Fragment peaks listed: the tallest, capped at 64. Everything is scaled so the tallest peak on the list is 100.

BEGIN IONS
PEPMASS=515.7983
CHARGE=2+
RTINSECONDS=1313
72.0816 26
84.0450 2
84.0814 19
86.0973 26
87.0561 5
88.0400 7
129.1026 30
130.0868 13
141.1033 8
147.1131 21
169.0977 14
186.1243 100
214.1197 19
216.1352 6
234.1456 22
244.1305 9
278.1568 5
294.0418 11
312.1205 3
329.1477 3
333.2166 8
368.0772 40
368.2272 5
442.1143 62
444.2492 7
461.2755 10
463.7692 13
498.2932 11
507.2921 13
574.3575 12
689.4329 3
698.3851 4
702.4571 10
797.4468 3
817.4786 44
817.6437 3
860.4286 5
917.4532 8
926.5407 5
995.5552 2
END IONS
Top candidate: NVDKIQVSK
Confidence: very high
Modified residues: none; Elemental formula: C44H79N13O15; Precursor error: +0.2 ppm; Backbone bonds with an ion: 7 of 8; Protein match: High molecular weight rhoptry protein 2 (RhopH2, C0H571); Residues: 314-322; Observed mass: 1029.582 Da
Peak assignments: y1 147.1131 | y2 234.1456 | y3 333.2166 | y4 461.2755 | y5 574.3575 | y6 702.4571 | y7 817.4786 | b2 214.1197 | b3 329.1477 | b6 698.3851 | b7 797.4468 | y1-H2O 129.1026 | y1-NH3 130.0868 | y2-H2O 216.1352 | y4-NH3 444.2492 | b3-NH3 312.1205 | a1 87.0561 | a2 186.1243 | p-NH3^2 507.2921 | int(DK) 244.1305 | Imm-V 72.0816 | Imm-Q-NH3 84.0450 | Imm-K-NH3 84.0814 | Imm-L/I 86.0973 | Imm-D 88.0400

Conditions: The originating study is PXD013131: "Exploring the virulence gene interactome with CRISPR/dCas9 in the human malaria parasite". This sample is of Plasmodium falciparum 3D7 origin. The sample: strain: 3D7. Proteins were cut into peptides with trypsin. For these measurements the instrument was Q Exactive HF-X and fragmentation was done by HCD.